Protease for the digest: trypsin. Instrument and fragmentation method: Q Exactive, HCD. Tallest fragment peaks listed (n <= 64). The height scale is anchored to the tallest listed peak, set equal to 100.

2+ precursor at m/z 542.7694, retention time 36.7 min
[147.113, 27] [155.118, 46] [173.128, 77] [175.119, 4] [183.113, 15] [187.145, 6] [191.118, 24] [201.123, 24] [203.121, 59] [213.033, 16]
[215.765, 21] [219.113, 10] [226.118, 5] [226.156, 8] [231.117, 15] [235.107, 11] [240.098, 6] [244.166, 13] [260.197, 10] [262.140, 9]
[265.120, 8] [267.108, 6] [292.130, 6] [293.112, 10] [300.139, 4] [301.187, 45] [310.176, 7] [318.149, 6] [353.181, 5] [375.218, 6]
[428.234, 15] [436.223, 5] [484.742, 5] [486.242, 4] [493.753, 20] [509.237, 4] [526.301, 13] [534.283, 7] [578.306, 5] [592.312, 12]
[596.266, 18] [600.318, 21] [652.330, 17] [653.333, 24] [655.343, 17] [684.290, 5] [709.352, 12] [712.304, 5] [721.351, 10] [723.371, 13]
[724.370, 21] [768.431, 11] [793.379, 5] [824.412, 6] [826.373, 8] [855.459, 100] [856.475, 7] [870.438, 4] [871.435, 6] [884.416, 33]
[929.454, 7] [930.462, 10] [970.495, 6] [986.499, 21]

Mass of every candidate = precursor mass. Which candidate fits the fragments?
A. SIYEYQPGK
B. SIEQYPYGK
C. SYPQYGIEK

Choice A, SIYEYQPGK. Matches (b and y ions) = 6 for A, 3 for B and 1 for C.

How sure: firm
Labelled peaks: y1 (147.11); a2 (173.13); b2-18 (183.11); b2 (201.12); y3 (301.19); y5 (592.31); y6 (721.35); y7 (884.42)